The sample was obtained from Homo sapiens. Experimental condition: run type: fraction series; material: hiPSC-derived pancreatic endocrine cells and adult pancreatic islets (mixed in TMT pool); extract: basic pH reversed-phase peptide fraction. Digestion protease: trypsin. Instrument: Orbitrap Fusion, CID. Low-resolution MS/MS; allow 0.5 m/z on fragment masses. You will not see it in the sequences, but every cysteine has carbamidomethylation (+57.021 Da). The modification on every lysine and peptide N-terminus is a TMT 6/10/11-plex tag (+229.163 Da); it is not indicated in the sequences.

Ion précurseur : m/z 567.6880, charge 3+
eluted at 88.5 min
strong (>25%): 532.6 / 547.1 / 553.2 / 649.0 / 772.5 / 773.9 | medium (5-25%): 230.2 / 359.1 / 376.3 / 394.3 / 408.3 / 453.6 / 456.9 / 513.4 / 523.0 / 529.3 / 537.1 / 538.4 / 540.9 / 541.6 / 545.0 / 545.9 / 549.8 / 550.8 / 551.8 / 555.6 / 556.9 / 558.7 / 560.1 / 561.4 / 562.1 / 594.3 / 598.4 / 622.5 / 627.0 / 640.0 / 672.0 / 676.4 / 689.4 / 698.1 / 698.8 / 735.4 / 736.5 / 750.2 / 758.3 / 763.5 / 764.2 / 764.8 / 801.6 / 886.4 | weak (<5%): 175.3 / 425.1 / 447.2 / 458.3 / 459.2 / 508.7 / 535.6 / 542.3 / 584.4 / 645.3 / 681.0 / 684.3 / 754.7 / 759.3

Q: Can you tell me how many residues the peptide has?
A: A total of 11 residues.

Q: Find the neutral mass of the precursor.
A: 1700.042 Da [(m/z − 1.00728) × 3].

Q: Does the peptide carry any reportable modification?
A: No, nothing to report.

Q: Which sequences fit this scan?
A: EVKPLGLTVMR
Certainty: 0.99

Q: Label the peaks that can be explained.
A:
y1 175.3
b1 359.1
b3^2+ 408.3
b2 458.3
b5^2+ 513.4
b7^2+ 598.4
y9^2+ 622.5
b8-H2O^2+ 640.0
b8^2+ 649.0
y10^2+ 672.0
y6 676.4
b9^2+ 698.8
b10^2+ 764.2
y8 886.4

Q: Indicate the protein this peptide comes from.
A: Phytanoyl-CoA dioxygenase, peroxisomal (PHYH, O14832), residues 92 to 102.